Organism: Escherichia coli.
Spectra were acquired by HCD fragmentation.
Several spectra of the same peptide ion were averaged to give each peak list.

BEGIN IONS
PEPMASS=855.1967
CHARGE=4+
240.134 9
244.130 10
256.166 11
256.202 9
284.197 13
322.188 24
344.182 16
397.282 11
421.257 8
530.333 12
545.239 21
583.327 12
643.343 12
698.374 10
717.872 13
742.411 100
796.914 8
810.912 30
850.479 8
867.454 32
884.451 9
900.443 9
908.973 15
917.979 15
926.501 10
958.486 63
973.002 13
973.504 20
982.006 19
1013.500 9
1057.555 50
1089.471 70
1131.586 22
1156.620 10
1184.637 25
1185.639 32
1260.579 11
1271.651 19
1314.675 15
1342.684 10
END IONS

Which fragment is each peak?
530.333 → y4
742.411 → y6 +PD
958.486 → y8 +TD
1057.555 → y9 +V
1156.620 → y10 +V
1271.651 → y11 +D
1342.684 → y12 +A
322.188 → b3 +AHI
421.257 → b4 +V
850.479 → b8
717.872 → b13 2+
810.912 → b14 2+ +W
867.454 → b15 2+ +L
917.979 → b16 2+ +T
982.006 → b17 2+ +Q
1131.586 → b20 2+ +LAD
908.973 → b16-H2O 2+
973.002 → b17-H2O 2+
973.504 → b17-H2O 2+ M+1

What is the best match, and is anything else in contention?
AHIVTLNTPSREDWLTQLADVVTDPDELLR, probability 0.99

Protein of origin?
L-lysine 2,3-aminomutase (epmB, P39280), residues 2 to 31.

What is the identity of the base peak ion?
Assignment for m/z 742.411: y6, i.e. the last 6 residues (PDELLR), charge 1+.

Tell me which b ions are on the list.
b3, b4, b8, b13, b14, b15, b16, b17 and b20.

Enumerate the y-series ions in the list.
y4, y6, y8, y9, y10, y11 and y12.